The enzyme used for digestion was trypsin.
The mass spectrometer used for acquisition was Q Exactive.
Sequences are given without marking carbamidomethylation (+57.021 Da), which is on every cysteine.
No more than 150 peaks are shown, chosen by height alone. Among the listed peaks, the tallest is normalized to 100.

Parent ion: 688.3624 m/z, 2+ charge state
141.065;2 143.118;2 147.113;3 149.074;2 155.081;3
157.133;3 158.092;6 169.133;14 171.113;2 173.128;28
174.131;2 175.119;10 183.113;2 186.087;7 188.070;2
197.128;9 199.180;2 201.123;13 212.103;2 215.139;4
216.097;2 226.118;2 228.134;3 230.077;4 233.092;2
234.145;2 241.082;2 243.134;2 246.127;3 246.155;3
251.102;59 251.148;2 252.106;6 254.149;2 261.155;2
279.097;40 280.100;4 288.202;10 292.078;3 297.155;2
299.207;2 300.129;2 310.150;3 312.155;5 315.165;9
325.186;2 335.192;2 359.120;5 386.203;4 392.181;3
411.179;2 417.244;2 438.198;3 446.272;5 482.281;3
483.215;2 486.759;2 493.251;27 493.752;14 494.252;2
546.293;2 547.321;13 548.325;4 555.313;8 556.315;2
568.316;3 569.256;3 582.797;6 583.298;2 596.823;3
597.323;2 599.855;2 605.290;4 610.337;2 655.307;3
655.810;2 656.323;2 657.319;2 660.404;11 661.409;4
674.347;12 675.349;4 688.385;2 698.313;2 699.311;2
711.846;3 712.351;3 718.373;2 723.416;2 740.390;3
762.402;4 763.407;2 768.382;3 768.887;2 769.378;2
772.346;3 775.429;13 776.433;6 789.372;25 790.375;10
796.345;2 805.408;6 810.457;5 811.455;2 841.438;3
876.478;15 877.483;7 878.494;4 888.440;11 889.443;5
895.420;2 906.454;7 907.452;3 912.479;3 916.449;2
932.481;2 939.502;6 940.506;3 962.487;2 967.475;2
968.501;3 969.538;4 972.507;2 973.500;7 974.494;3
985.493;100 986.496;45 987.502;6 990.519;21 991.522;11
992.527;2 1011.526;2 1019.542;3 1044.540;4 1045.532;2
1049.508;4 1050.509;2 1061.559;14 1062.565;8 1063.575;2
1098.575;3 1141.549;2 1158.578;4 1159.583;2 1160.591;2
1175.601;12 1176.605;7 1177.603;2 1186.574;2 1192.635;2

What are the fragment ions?
y1 +R	175.119
y2 +A	246.155
y4 +SL	446.272
y5 +T	547.321
y6 +I	660.404
y7 +D	775.429
y8 +T	876.478
y9 +N	990.519
y10 +A	1061.559
y11 +N	1175.601
b2 +SL	201.123
b3 +N	315.165
b4 +A	386.203
y1-NH3	158.092
y9-H2O	972.507
y9-NH3	973.500
y9-H2O 2+	486.759
y10-NH3	1044.540
y11-NH3	1158.578
b2-H2O	183.113
b3-H2O	297.155
b5-NH3	483.215
b7-H2O	698.313
a2	173.128
int(NAN)	300.129
a2 isotope	174.131
y5 isotope	548.325
y6 isotope	661.409
y7 isotope	776.433
y8 isotope	877.483
y8 2nd isotope	878.494
y9 isotope	991.522
y9 2nd isotope	992.527
y10 isotope	1062.565
y10 2nd isotope	1063.575
y11-NH3 isotope	1159.583
y11-NH3 2nd isotope	1160.591
y11 isotope	1176.605
y11 2nd isotope	1177.603

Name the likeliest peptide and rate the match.
SLNANTDITSLAR
Chance of being right: 0.99

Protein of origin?
Kinesin-associated protein 3 (KIFAP3, Q92845), residues 60 to 72.